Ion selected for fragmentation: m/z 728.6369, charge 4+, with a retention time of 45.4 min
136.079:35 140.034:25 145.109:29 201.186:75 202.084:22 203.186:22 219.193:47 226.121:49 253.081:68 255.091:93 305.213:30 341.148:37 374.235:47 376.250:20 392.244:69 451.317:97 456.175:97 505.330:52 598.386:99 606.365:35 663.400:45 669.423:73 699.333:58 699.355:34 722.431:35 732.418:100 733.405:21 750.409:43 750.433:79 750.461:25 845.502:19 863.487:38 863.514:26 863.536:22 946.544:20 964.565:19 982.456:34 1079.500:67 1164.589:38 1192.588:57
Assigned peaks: 451.317 (y1 +K[iTRAQ8plex]); 598.386 (y2 +F); 669.423 (y3 +A); 392.244 (b1 +[iTRAQ8plex]-S); 505.330 (b2 +L); 606.365 (b3 +T); 663.400 (b4 +G); 750.433 (b5 +S); 863.514 (b6 +I); 964.565 (b7 +T); 732.418 (b5-H2O); 845.502 (b6-H2O); 946.544 (b7-H2O); 722.431 (a5); 341.148 (PQD internal); 456.175 (PQDD internal); 305.213 (whole tag)
Leading candidate: [iTRAQ8plex]-SLTGSITTSNFFNPQDDLAFK[iTRAQ8plex] 99%
Mods: an iTRAQ 8-plex tag on the N-terminus and an iTRAQ 8-plex tag on K21
Calculated monoisotopic mass: 2910.5225 Da
Mass error: -1.4 ppm
Intensity explained: 49%
Bond coverage: 10 of 20
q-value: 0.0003
Residues whose order the peaks leave open: T8-L18

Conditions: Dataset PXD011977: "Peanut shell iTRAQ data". The sample was sourced from Arachis hypogaea. The sample: run type: fraction series; material: shell; extract: high-pH reversed-phase peptide fraction; itraq channels: mixed treatment conditions. The digestion used trypsin. The data come from TripleTOF 5600.